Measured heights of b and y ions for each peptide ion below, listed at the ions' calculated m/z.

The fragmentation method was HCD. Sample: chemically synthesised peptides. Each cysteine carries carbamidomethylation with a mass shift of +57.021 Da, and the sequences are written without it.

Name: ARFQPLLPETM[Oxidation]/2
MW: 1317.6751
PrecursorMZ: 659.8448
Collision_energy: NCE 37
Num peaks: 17
166.053 52 y1
228.146 6 b2
267.101 100 y2
300.666 5 b5(2+)
357.208 2 b6(2+)
375.214 9 b3
396.144 3 y3
413.750 1 b7(2+)
493.196 74 y4
503.272 30 b4
600.325 3 b5
606.280 5 y5
713.409 45 b6
826.493 88 b7
923.546 1 b8
1052.589 22 b9
1153.636 2 b10

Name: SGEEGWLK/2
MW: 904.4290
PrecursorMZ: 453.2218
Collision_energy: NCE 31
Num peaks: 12
145.061 98 b2
147.113 72 y1
260.197 92 y2
274.103 24 b3
403.146 3 b4
446.276 15 y3
460.167 2 b5
503.298 96 y4
632.340 100 y5
646.247 3 b6
761.383 63 y6
818.404 87 y7

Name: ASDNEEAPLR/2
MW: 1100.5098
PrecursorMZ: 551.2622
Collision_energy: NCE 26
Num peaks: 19
159.076 22 b2
175.119 11 y1
274.103 8 b3
288.203 3 y2
385.256 86 y3
388.146 10 b4
414.714 8 y7(2+)
456.293 79 y4
472.228 8 y8(2+)
515.744 15 y9(2+)
517.189 21 b5
585.336 100 y5
646.231 9 b6
714.378 37 y6
717.269 8 b7
828.421 30 y7
927.405 4 b9
943.448 40 y8
1030.480 5 y9

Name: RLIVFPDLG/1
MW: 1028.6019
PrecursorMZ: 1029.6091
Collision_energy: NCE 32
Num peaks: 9
270.192 2 b2
383.277 4 b3
401.203 11 y4
482.345 7 b4
548.271 8 y5
629.413 11 b5
726.466 2 b6
841.493 100 b7
954.577 5 b8

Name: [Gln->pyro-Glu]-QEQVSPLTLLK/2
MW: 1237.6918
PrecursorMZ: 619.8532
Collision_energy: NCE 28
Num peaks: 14
147.113 8 y1
241.082 12 b2
260.197 7 y2
342.736 3 y6(2+)
369.140 100 b3
373.281 4 y3
386.252 4 y7(2+)
468.209 17 b4
474.329 7 y4
555.241 17 b5
587.413 3 y5
684.465 62 y6
771.497 100 y7
870.566 22 y8

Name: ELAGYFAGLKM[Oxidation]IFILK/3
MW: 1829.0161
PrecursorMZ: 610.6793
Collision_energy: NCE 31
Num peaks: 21
147.113 17 y1
243.134 15 b2
260.197 23 y2
373.281 7 y3
454.786 3 y7(2+)
511.328 2 y8(2+)
520.349 5 y4
539.838 12 y9(2+)
575.357 28 y10(2+)
633.433 3 y5
648.891 70 y11(2+)
730.423 33 y12(2+)
758.933 100 y13(2+)
780.469 6 y6
794.452 85 y14(2+)
850.994 2 y15(2+)
908.564 9 y7
1021.648 3 y8
1078.669 12 y9
1149.706 7 y10
1296.775 2 y11

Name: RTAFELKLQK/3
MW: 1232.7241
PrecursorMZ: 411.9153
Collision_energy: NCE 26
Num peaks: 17
147.113 22 y1
258.679 5 y4(2+)
275.171 5 y2
315.221 49 y5(2+)
329.193 54 b3
388.255 35 y3
476.262 65 b4
480.287 16 b8(2+)
488.795 14 y8(2+)
516.350 32 y4
544.317 14 b9(2+)
605.304 100 b5
629.434 27 y5
718.388 38 b6
758.477 11 y6
846.483 8 b7
959.567 3 b8

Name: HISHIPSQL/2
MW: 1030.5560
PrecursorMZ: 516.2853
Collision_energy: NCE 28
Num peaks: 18
132.102 4 y1
251.150 15 b2
260.160 12 y2
294.666 6 b5(2+)
338.182 14 b3
343.193 7 b6(2+)
347.193 8 y3
386.709 11 b7(2+)
444.245 83 y4
450.738 34 b8(2+)
475.241 25 b4
557.329 7 y5
588.325 100 b5
685.378 3 b6
772.410 9 b7
781.420 9 y7
894.504 5 y8
900.469 4 b8